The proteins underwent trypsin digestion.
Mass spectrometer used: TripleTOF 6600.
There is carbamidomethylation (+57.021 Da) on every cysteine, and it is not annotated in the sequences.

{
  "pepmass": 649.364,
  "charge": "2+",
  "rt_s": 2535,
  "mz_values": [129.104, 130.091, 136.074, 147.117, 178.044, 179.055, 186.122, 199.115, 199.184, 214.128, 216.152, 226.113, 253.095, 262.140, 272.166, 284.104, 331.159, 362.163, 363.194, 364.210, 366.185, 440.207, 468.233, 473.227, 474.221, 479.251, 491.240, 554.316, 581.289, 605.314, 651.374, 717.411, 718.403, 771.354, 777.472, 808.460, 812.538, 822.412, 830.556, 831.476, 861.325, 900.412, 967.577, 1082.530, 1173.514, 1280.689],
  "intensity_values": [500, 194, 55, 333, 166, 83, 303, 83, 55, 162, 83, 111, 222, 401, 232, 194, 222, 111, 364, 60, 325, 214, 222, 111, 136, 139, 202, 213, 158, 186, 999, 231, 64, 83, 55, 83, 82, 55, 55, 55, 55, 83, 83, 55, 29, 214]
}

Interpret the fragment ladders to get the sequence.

The precursor's neutral mass is 1296.713 Da, given m/z 649.364 and charge 2+.

The y series goes from the C-terminus, and its starting value is water plus a proton (19.018):
y1 147.117: +128.099 = K
y2 262.140: +115.023 = D
y3 363.194: +101.054 = T
y4 491.240: +128.046 = Q
y6 717.411: +226.171 = possibly L/I + L/I
From the last y ion up to MH+: 580.31 = an unassigned stretch

b-ion ladder, read starting at the N-terminus, from a single proton (1.007):
b? 331.159: +330.152 = an unassigned stretch
b? 468.233: +137.074 = H

From b 468.233, y 717.411 and the neutral mass: 113.08 = L/I

Putting the steps together: (330.152 Da)HL(226.171 Da)QTDK. This is not a full sequence. Each L may be isoleucine.

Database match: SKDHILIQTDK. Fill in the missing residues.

The gap of 330.152 is SKD, calculated 330.154.
The gap of 226.171 is LI, calculated 226.168.
Calculated mass 1296.704 Da; observed 1296.713 Da.

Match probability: 99%
Ions assigned: 129.104 (y1-H2O), 130.091 (y1-NH3), 147.117 (y1), 199.115 (b2-NH3), 262.140 (y2), 331.159 (b3), 363.194 (y3), 468.233 (b4), 473.227 (y4-H2O), 474.221 (y4-NH3), 491.240 (y4), 581.289 (b5), 717.411 (y6), 718.403 (y6 iso1), 967.577 (y8)